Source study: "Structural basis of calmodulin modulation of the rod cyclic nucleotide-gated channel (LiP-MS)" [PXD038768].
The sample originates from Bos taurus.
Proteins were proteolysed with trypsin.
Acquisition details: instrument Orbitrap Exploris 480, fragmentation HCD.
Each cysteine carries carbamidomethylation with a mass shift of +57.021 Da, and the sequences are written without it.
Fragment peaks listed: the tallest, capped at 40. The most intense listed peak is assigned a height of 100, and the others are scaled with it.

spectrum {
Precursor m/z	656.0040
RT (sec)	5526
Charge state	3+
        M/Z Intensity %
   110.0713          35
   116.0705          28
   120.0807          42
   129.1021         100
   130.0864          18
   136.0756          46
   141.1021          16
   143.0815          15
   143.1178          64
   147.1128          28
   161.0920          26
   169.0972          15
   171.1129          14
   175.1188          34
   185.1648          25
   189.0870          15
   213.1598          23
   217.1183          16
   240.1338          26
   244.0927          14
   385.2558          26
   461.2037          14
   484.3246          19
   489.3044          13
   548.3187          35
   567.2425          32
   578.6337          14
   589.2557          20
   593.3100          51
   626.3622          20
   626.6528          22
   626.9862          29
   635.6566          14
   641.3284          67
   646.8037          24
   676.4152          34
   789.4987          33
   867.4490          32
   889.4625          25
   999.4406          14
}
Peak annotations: 175.1188 y1, 385.2558 y3, 548.3187 y4, 676.4152 y5, 789.4987 y6, 889.4625 y15^2, 593.3100 y15^3, 189.0870 b2, 161.0920 a2, 136.0756 immonium Y
Call: STPAITLENPDIKYPLR with a calcium ion in place of two protons (+37.947 Da); the site is not settled
Confidence in the match: 0.40
Other possibilities: something else [0.60]
Measured neutral mass: 1964.990 Da